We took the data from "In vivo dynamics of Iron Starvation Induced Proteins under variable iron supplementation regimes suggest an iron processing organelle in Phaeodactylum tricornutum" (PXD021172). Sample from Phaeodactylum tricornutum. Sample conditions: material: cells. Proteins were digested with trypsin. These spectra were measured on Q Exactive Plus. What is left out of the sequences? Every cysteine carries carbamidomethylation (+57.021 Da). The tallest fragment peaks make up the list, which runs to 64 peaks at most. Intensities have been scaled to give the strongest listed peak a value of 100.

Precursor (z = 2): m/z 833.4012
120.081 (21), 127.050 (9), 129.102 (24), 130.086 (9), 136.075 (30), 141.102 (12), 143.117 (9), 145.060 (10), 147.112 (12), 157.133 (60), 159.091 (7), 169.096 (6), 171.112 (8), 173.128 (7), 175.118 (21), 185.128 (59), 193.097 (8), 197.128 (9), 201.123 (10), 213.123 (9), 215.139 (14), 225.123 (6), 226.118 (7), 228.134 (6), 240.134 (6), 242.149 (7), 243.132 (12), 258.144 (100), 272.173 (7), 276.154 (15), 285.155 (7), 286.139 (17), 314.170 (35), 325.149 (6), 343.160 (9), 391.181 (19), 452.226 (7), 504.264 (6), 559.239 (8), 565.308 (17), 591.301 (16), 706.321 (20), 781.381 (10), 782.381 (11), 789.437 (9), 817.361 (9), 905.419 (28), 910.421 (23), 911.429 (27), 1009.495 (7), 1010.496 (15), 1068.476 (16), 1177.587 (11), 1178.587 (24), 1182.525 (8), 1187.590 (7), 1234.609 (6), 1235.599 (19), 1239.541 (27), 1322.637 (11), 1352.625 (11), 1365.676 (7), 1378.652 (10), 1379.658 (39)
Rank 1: ALELGNYAQDSIDEK (confident)
Modifications: none | Bond coverage: 12 of 14 | Species: Phaeodactylum tricornutum | Observed mass: 1664.788 Da | Residues whose order the peaks leave open: A1-L2, A8-Q9
Annotated peaks: 129.102 y1-H2O; 130.086 y1-NH3; 136.075 imm. Y; 143.117 internal-LG-CO; 147.112 y1; 157.133 a2; 171.112 internal-LG; 173.128 internal-SI-CO; 185.128 b2; 201.123 internal-SI; 215.139 internal-LE-CO; 225.123 internal-LE-H2O; 243.132 internal-LE; 258.144 y2-H2O; 276.154 y2; 285.155 internal-LGN; 314.170 b3; 391.181 y3; 504.264 y4; 591.301 y5; 706.321 y6; 817.361 y7-NH3; 905.419 y8; 1068.476 y9; 1182.525 y10; 1239.541 y11; 1352.625 y12